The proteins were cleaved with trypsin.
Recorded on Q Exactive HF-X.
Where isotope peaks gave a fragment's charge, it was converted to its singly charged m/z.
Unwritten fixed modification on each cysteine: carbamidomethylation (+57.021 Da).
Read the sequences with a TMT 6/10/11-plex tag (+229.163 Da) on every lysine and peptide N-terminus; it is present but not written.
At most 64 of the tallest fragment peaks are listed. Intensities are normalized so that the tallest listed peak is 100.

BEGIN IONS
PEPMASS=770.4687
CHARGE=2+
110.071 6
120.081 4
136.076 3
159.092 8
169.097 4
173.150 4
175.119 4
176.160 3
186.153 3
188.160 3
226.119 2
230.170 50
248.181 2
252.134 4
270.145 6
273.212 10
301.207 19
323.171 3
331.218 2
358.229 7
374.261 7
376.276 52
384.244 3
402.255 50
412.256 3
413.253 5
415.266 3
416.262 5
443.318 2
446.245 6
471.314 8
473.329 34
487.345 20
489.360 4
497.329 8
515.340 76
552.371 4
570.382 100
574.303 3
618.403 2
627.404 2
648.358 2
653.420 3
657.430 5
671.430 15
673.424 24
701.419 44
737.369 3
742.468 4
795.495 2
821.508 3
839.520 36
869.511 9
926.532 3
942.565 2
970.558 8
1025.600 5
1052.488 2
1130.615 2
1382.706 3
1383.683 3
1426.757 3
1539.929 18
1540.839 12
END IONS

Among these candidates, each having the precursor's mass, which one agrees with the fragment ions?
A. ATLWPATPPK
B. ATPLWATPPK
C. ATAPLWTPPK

A, namely ATLWPATPPK. Counting the matched b and y ions gives 13 for A, 9 for B and 8 for C.

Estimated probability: 99%
Peak labels: imm(W) at 159.09, int. PA at 169.10, cleaved tag at 230.17, int. PAT-H2O at 252.13, int. PAT at 270.15, a1 at 273.21, b1 at 301.21, a2 at 374.26, y1 at 376.28, b2-H2O at 384.24, b2 at 402.26, y2 at 473.33, a3 at 487.35, b3-H2O at 497.33, b3 at 515.34, y3-H2O at 552.37, y3 at 570.38, y4-H2O at 653.42, y4 at 671.43, a4 at 673.42, b4 at 701.42, y5 at 742.47, y6-H2O at 821.51, y6 at 839.52, b6 at 869.51, a7 at 942.57, b7 at 970.56, y7 at 1025.60, p at 1539.93